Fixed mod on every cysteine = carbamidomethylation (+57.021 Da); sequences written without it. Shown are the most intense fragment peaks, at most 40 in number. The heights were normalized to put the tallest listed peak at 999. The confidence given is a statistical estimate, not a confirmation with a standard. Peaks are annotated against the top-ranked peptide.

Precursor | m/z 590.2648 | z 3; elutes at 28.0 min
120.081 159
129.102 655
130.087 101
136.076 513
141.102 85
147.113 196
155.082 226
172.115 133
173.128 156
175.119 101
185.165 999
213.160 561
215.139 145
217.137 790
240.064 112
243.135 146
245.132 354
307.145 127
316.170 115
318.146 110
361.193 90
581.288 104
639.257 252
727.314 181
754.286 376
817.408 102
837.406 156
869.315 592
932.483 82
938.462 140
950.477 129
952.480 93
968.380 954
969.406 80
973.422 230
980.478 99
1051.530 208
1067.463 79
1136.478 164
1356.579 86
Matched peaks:
y1+ +K: 147.113
y8+: 973.422
y9+ +Y: 1136.478
y12++ +PGY: 727.314
b2+ +ML: 245.132
b3+ +A: 316.170
y1-H2O+: 129.102
y1-NH3+: 130.087
a2+: 217.137
internal PGY: 318.146
Y immonium: 136.076
Best candidate: MLAPGYYSQECNAHK
Assignment confidence: highly likely, 90%
Theoretical neutral mass: 1767.7709 Da
Intensity explained: 34%
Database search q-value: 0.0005
Neutral mass: 1767.773 Da
Stretches of unproven order: M1-L2, P4-Y6, S8-H14

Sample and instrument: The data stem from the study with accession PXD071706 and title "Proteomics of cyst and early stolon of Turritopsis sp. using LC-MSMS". The sample: organism: Turritopsis sp; material: cyst; treatment: mechanical injury. Digestion protease: trypsin. Spectra were recorded on LTQ Orbitrap using HCD fragmentation.